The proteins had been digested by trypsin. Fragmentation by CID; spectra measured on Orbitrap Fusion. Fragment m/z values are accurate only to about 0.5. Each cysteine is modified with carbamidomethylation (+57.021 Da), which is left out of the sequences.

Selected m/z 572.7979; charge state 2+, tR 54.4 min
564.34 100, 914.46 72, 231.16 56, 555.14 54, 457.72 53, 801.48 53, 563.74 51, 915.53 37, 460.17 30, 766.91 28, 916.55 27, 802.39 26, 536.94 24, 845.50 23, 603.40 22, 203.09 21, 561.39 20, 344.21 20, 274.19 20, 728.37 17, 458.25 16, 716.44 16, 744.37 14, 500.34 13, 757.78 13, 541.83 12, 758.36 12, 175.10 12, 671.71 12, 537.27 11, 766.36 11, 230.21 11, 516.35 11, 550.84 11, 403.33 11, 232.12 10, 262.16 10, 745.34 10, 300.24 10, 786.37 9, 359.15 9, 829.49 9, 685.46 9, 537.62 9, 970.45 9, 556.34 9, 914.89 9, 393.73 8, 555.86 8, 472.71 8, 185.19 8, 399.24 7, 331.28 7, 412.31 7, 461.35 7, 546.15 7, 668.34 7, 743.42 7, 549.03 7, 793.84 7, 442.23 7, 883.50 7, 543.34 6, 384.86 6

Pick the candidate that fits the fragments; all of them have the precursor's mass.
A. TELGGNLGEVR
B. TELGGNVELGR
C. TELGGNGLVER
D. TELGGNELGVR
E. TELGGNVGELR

Answer A: TELGGNLGEVR.

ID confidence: high
Fragment annotation:
  175.10 y_1
  203.09 a_2
  231.16 b_2
  274.19 y_2
  344.21 b_3
  403.33 y_3
  442.23 y_4-18
  457.72 y_9(2+)
  458.25 b_5
  460.17 y_4
  461.35 y_4 isotope
  563.74 precursor-18(2+)
  668.34 b_7-17
  685.46 b_7
  744.37 y_7
  801.48 y_8
  802.39 y_8 isotope
  914.46 y_9
  970.45 b_10